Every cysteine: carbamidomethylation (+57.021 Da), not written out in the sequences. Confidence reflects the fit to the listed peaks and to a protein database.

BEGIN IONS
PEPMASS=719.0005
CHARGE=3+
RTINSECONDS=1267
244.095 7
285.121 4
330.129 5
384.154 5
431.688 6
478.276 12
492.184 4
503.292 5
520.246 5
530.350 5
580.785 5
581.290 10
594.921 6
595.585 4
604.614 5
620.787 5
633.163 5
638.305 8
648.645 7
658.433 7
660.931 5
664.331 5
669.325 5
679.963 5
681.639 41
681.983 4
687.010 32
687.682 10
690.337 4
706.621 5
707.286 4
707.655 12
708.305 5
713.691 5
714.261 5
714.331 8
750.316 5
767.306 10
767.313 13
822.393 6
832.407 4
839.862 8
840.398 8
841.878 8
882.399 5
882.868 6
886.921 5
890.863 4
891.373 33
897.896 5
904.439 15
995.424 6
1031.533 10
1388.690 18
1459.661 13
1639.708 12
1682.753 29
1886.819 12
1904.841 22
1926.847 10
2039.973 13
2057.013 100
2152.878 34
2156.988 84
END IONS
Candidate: LHQVVETSHEDLPAS[Phospho]QER
Reliability: probable, 90%
Bond coverage: 6 of 17
Protein match: Mitotic checkpoint serine/threonine-protein kinase BUB1 (BUB1, O43683)
Position in protein: 300-317
Stretches of unproven order: L1-H2, Q3-V4, V5-H9, P13-R18
Fragment assignments: 384.154: y6²⁺; 431.688: y7-H2O²⁺; 478.276: b4; 580.785: b10²⁺; 638.305: b11²⁺; 669.325: y6-H3PO4; 767.306: y6; 995.424: y8; 1031.533: b9; 1388.690: b12; 1886.819: y16-H2O; 1904.841: y16

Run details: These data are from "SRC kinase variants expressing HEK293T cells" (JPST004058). The sample comes from Homo sapiens. Sample details: strain: HEK293T; material: cell lysate; extract: TiO2 phosphopeptide enrichment; genotype: GFP only (control). Proteolysis was carried out with trypsin.